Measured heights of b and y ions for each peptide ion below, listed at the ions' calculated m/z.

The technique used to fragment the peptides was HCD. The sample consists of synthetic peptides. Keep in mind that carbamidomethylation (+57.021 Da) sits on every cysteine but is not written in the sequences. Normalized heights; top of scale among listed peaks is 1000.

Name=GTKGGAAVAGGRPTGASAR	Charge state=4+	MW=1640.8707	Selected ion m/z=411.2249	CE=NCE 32
159.076 | 5 = b2+
175.119 | 37 = y1+
246.156 | 5 = y2+
272.148 | 8 = b7++
287.171 | 4 = b3+
321.682 | 4 = b8++
330.177 | 24 = y7++
333.188 | 12 = y3+
334.181 | 6 = y11+++
344.193 | 4 = b4+
367.204 | 5 = y12+++
401.214 | 8 = b5+
404.225 | 5 = y4+
408.228 | 3 = y8++
436.738 | 68 = y9++
437.237 | 25 = b16+++
461.247 | 18 = y5+
465.249 | 682 = y10++
466.248 | 68 = b17+++
472.251 | 53 = b6+
495.274 | 4 = y17+++
500.768 | 1000 = y11++
543.289 | 222 = b7+
550.302 | 64 = y12++
562.294 | 11 = y6+
585.821 | 4 = y13++
642.357 | 50 = b8+
659.347 | 92 = y7+
678.361 | 2 = y16++
827.437 | 3 = b11+

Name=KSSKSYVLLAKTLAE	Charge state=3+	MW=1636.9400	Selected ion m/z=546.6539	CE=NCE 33
148.060 | 1000 = y1+
216.134 | 139 = b2+
219.098 | 566 = y2+
303.166 | 106 = b3+
316.684 | 5 = y6++
332.182 | 92 = y3+
341.182 | 118 = b6++
373.226 | 84 = y7++
390.716 | 267 = b7++
429.768 | 27 = y8++
431.261 | 224 = b4+
447.258 | 252 = b8++
503.800 | 60 = b9++
518.293 | 53 = b5+
539.319 | 29 = b10++
561.324 | 326 = y5+
603.366 | 36 = b11++
632.361 | 897 = y6+
653.890 | 91 = b12++
668.398 | 14 = y12++
681.357 | 157 = b6+
710.432 | 57 = b13++
711.914 | 7 = y13++
745.445 | 586 = y7+
745.951 | 62 = b14++
755.430 | 51 = y14++
780.425 | 317 = b7+
858.529 | 287 = y8+
893.509 | 250 = b8+
957.598 | 28 = y9+
1006.593 | 53 = b9+
1077.630 | 82 = b10+
1120.661 | 12 = y10+
1205.725 | 8 = b11+
1207.693 | 14 = y11+

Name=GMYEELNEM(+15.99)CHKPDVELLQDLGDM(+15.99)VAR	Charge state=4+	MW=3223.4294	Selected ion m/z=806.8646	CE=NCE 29
175.119 | 107 = y1+
189.069 | 61 = b2+
246.156 | 75 = y2+
332.658 | 39 = y6++
345.224 | 81 = y3+
352.133 | 76 = b3+
389.200 | 107 = y7++
481.175 | 52 = b4+
492.260 | 114 = y4+
510.743 | 33 = y9++
607.287 | 153 = y5+
610.218 | 32 = b5+
664.308 | 1000 = y6+
723.302 | 51 = b6+
777.392 | 212 = y7+
892.419 | 399 = y8+
925.381 | 31 = b15++
989.903 | 181 = b16++
1020.478 | 149 = y9+
1046.445 | 354 = b17++
1102.987 | 129 = b18++
1133.562 | 34 = y10+
1167.016 | 42 = b19++
1224.529 | 227 = b20++

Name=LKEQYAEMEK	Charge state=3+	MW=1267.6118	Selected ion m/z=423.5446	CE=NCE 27
147.113 | 352 = y1+
204.102 | 14 = y3++
242.186 | 128 = b2+
250.147 | 22 = b4++
268.623 | 8 = y4++
276.155 | 349 = y2+
304.141 | 42 = y5++
331.679 | 62 = b5++
367.198 | 10 = b6++
371.229 | 65 = b3+
385.673 | 42 = y6++
407.196 | 638 = y3+
431.719 | 7 = b7++
499.287 | 208 = b4+
514.224 | 17 = y8++
536.238 | 1000 = y4+
561.760 | 16 = b9++
578.271 | 817 = y9++
607.276 | 914 = y5+
662.351 | 149 = b5+
733.388 | 52 = b6+
770.339 | 166 = y6+
862.430 | 34 = b7+
898.398 | 42 = y7+
1027.440 | 67 = y8+

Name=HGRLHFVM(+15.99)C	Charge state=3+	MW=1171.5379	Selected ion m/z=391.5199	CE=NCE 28
176.098 | 7 = b3++
179.048 | 400 = y1+
195.088 | 16 = b2+
301.169 | 302 = b5++
326.084 | 49 = y2+
351.189 | 21 = b3+
374.704 | 1000 = b6++
424.238 | 676 = b7++
425.152 | 4 = y3+
464.273 | 30 = b4+
489.736 | 3 = y7++
497.756 | 90 = b8++
518.247 | 6 = y8++
601.332 | 165 = b5+
748.400 | 59 = b6+
847.469 | 19 = b7+